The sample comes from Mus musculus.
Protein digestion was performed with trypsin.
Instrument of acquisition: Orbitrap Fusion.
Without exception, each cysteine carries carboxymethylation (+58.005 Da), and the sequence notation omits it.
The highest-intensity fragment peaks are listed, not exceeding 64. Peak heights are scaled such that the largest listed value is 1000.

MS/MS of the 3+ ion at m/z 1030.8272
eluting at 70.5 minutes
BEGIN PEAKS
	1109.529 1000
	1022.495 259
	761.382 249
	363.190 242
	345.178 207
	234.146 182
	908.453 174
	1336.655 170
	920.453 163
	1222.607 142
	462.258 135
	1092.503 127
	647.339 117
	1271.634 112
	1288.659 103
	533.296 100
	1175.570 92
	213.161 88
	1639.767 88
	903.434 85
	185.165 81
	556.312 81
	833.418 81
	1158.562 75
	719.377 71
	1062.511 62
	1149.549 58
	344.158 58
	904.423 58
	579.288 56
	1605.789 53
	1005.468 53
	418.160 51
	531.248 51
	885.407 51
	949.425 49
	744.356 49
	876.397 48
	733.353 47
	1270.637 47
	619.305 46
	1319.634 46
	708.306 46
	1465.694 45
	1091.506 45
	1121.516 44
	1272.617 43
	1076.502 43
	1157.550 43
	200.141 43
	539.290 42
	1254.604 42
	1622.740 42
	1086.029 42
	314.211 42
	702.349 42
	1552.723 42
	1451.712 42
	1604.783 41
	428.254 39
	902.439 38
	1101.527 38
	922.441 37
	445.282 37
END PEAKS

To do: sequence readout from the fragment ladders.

Precursor: m/z 1030.8272; charge: 3+; neutral mass: 3089.460 Da.

y series, reading in from the C-terminus, initial value water plus a proton (19.018):
y2 234.146: +215.128 = a gap that may be K + S (this step gives no order)
y3 363.190: +129.044 = E
y4 462.258: +99.068 = V
y5 533.296: +71.038 = A
y6 647.339: +114.043 = N
y7 761.382: +114.043 = N
y8 908.453: +147.071 = F
y9 1022.495: +114.042 = N
y10 1109.529: +87.034 = S
y11 1222.607: +113.078 = L/I
y12 1336.655: +114.048 = N
y13 1465.694: +129.039 = E
y14 1552.723: +87.029 = S
y15 1639.767: +87.044 = S
Step from the last y ion to MH+: 1450.70 = a gap, not read here

Series: b; read from: N-terminus; start: a proton (1.007):
b2 213.161: +212.154 = a gap that may be L/I + V (this step gives no order)
b3 314.211: +101.050 = T
b4 428.254: +114.043 = N
b5 556.312: +128.058 = Q
b6 719.377: +163.065 = Y
b7 833.418: +114.041 = N
b8 920.453: +87.035 = S
b(n) 1175.570: +255.117 = a gap, not read here
b(n) 1288.659: +113.089 = L/I
b(n) 1451.712: +163.053 = Y

Combined: {212.154}TNQYNS{255.117}LYSSENLSNFNNAVE{215.128}. These steps give only the mass of each gap. Read L as L or I.

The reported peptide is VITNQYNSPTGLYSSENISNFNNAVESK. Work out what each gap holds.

212.154: VI, 212.152 by calculation
255.117: PTG, 255.122 by calculation
215.128: SK, 215.127 by calculation
The peptide's calculated mass is 3089.458 Da.

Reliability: 0.99
Explained peaks:
- y10, 1109.529
- y9, 1022.495
- y7, 761.382
- y3, 363.190
- y3-H2O, 345.178
- y2, 234.146
- y8, 908.453
- y12, 1336.655
- b8, 920.453
- y11, 1222.607
- y4, 462.258
- y10-NH3, 1092.503
- y6, 647.339
- b12-NH3, 1271.634
- b12, 1288.659
- y5, 533.296
- b11, 1175.570
- b2, 213.161
- y15, 1639.767
- b8-NH3, 903.434
- a2, 185.165
- b5, 556.312
- b7, 833.418
- b6, 719.377
- internal-TNQ, 344.158
- y9-NH3, 1005.468
- internal-SSEN, 418.160
- y7-NH3, 744.356
- y13++, 733.353
- b12-H2O, 1270.637
- y12-NH3, 1319.634
- y13, 1465.694
- b5-NH3, 539.290
- y15-NH3, 1622.740
- y20++, 1086.029
- b3, 314.211
- b6-NH3, 702.349
- y14, 1552.723
- b13, 1451.712
- b4, 428.254
- b8-H2O, 902.439
- b10-NH3, 1101.527